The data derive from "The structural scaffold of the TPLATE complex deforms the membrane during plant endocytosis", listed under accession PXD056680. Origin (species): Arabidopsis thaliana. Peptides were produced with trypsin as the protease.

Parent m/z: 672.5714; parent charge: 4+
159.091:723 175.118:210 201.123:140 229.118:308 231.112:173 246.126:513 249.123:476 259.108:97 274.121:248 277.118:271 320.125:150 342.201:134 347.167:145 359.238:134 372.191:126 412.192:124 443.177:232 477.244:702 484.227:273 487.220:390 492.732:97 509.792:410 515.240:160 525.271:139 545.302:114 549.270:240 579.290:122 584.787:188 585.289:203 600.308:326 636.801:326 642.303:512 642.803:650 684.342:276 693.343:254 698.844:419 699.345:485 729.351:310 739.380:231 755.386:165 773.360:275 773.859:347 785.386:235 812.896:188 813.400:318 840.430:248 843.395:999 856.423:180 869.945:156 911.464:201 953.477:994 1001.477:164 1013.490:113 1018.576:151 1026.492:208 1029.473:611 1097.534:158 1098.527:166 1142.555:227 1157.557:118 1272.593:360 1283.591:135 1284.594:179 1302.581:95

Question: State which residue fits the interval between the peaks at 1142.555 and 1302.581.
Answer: Gap: 160.026 | Match: cysteine (C) with carbamidomethylation | Residue mass: 160.031

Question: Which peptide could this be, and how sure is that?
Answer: RGADSLENWLC[Carbamidomethyl]IN[Deamidated]GFPATSIHGDR
Est. probability: 0.99
Alternative assignments: none

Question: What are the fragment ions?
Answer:
b(8) 843.395
y(9) 953.477
imm(W) 159.091
y(9)++ 477.244
b(9) 1029.473
int(LC[Carbamidomethyl]-CO) 246.126
b(5) 487.220
y(12) 1272.593
y(14)++ isotope 773.859
y(12)++ 636.801
b(6) 600.308
b(7) 729.351
int(IN[Deamidated]) 229.118
y(6) 684.342
y(14)++ 773.360
y(4) 484.227
y(13)++ 693.343
int(LC[Carbamidomethyl]) 274.121
y(7) 785.386
b(10) 1142.555
y(1) 175.118
y(8) 856.423
a(9) 1001.477
b(9)++ 515.240
int(N[Deamidated]GF) 320.125
y(3) 347.167
int(SL) 201.123
y(11)++ 579.290
y(11) 1157.557
b(11) 1302.581